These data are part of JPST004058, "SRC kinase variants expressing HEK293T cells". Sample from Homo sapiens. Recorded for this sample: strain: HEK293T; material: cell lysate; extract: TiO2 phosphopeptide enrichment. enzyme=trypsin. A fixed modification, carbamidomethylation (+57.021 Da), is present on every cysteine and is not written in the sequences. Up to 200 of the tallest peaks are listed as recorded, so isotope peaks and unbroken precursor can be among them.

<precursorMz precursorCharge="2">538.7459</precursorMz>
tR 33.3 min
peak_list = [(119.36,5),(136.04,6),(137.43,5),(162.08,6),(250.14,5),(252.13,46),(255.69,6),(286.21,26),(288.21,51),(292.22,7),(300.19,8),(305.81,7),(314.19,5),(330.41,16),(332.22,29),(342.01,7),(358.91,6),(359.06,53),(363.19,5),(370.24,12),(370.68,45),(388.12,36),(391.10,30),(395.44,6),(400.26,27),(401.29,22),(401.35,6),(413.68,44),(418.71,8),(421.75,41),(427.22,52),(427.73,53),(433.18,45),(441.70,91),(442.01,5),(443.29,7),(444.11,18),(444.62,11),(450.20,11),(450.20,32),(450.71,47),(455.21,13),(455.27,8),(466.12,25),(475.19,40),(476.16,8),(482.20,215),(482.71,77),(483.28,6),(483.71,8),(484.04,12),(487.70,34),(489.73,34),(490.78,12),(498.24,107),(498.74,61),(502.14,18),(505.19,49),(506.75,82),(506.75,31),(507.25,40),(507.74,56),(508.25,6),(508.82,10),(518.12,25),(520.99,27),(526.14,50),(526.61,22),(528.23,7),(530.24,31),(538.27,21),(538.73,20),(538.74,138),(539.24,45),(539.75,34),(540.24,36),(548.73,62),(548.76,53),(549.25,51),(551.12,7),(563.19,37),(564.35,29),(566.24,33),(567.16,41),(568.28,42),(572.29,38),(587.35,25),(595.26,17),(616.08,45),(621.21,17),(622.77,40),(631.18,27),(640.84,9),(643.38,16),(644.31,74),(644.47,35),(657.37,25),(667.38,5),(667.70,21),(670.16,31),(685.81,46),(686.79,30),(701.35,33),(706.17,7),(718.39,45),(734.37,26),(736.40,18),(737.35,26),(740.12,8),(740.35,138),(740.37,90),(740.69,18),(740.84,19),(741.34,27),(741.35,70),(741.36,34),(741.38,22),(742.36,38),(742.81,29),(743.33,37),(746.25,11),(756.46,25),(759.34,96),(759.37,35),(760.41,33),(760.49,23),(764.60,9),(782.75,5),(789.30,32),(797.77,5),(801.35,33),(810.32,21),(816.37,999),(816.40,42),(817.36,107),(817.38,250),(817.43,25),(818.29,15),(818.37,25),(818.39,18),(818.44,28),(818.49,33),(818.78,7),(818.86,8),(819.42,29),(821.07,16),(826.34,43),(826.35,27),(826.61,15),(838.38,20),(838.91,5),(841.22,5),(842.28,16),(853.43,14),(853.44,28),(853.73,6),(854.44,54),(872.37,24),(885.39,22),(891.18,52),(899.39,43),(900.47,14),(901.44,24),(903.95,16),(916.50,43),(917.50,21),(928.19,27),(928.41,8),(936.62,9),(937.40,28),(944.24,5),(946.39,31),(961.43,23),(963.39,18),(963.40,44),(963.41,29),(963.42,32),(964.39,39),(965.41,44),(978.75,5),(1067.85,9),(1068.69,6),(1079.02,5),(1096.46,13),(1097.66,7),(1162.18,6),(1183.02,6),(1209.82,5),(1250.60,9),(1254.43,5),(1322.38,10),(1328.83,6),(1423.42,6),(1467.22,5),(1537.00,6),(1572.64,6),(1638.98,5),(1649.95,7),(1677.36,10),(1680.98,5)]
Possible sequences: {"LM(ox)GDY(ph)LLR": "99%"}
Formula: C44H74N11O16PS
Calculated monoisotopic mass: 1075.4773 Da
Error: -0.1 ppm
Backbone bonds with an ion: 6 of 7
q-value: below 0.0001
From protein: Protein ZNRD2 (ZNRD2, O60232)
Position in protein: 37-44
Taxon: Homo sapiens
Identified fragments:
y6 816.37
y7++ 482.20
p++ 538.74
y6 iso1 817.36
y5 759.34
p-CH4SO++ 506.75
y7++ iso1 482.71
y4 644.31
b4 433.18
p++ iso1 539.24
y7 963.40
p-CH4SO++ iso1 507.25
b6 789.30
y7-CH4SO++ 450.20
y7-NH3 946.39
p-NH3++ 530.24
y5-H2O 741.34
y3 401.29